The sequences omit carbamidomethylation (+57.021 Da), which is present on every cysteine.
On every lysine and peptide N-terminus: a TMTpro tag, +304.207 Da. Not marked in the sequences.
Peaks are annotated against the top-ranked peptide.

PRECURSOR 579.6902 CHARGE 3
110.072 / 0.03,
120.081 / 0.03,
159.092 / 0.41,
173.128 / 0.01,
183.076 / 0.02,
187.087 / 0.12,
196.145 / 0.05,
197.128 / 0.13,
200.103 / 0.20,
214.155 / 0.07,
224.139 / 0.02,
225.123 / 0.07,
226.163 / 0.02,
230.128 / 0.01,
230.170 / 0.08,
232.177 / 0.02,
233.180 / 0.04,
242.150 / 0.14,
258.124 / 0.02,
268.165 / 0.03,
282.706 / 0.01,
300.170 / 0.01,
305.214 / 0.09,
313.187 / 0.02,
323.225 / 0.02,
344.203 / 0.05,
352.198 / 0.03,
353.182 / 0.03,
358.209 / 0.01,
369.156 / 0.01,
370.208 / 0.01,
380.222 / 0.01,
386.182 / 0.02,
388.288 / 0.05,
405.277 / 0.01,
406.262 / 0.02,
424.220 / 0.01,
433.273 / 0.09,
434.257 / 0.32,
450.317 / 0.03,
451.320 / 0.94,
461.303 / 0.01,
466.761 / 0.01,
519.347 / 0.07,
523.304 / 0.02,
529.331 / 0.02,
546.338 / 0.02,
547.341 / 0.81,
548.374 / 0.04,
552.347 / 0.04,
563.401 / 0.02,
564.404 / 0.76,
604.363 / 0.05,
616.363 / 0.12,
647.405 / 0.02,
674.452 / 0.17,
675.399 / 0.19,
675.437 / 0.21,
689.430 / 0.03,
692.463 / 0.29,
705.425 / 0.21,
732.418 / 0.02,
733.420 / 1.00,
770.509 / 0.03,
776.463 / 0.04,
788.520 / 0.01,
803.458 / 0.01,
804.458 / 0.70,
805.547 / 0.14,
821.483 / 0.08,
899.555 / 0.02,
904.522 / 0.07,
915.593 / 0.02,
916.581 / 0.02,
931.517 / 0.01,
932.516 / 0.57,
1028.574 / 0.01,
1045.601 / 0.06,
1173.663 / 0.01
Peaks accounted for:
451.320 y1 +K
226.163 y1++
564.404 y2 +L
282.706 y2++
692.463 y3 +Q
805.547 y4 +L
434.257 b1 +E
547.341 b2 +L
733.420 b3 +W
804.458 b4 +A
932.516 b5 +Q
1045.601 b6 +L
1173.663 b7 +Q
674.452 y3-H2O
675.437 y3-NH3
788.520 y4-NH3
916.581 y5-NH3
529.331 b2-H2O
1028.574 b6-NH3
406.262 a1
519.347 a2
705.425 a3
776.463 a4
904.522 a5
200.103 internal AQ
214.155 internal QL-CO
230.128 internal WA-CO
242.150 internal QL
258.124 internal WA
300.170 internal LW
313.187 internal AQL
370.208 internal QLQ
386.182 internal WAQ
159.092 Imm-W
305.214 whole tag
Best match: ELWAQLQLK
Posterior probability: 99%
Other contenders: none
Mods: only the fixed ones | Molecular formula: C69[13C]14H135N15[15N]4O20 | Matched intensity: 81% | Bonds covered: 8 of 8 | Organism: Python bivittatus | Residues the ladder does not order: none

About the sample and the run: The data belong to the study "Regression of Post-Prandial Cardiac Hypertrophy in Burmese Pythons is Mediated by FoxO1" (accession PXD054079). The sample material stems from Python bivittatus. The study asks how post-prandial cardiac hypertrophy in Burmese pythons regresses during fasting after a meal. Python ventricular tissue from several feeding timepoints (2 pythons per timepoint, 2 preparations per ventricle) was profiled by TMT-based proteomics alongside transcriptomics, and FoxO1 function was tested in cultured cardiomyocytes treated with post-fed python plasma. The sample: material: heart ventricle tissue; mixed: pooled feeding timepoints (TMT multiplex). The enzyme used for digestion was trypsin. Instrument | Q Exactive HF-X. Peaks come from MaxQuant's processed lists, in which most multiply charged fragments are given as 1+.